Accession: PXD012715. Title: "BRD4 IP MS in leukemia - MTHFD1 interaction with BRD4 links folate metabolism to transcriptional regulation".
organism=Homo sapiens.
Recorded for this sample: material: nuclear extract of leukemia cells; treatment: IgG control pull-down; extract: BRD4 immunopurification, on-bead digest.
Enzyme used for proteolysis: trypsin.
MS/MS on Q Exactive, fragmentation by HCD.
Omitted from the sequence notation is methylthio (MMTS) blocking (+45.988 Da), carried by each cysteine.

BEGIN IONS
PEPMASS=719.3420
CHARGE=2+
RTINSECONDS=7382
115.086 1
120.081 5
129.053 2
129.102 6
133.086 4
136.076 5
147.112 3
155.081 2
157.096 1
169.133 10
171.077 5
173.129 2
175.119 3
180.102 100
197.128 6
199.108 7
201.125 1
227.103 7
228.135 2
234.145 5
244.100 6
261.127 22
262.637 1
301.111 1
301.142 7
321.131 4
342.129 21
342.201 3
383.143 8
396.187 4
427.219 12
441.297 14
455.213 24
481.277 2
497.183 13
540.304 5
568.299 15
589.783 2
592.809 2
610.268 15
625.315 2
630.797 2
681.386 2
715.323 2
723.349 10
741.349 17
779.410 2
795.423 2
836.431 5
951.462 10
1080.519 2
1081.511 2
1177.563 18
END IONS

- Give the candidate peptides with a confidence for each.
  IM[+15.9949]PEDIIINCSK (99%)

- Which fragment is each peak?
  y1-H2O 129.102, y1 147.112, b2-CH4SO 197.128, y2 234.145, b2 261.127, int PED 342.129, int DII 342.201, y3 383.143, int PEDI 455.213, y4 497.183, int PEDII 568.299, y5 610.268, int PEDIII 681.386, b6 715.323, y6 723.349, y7 836.431, y8 951.462, y9 1080.519, y10 1177.563

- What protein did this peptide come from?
  DNA topoisomerase 1 (TOP1, P11387), residues 377 to 388.

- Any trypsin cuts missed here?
  None present.

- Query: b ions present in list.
  b2 and b6.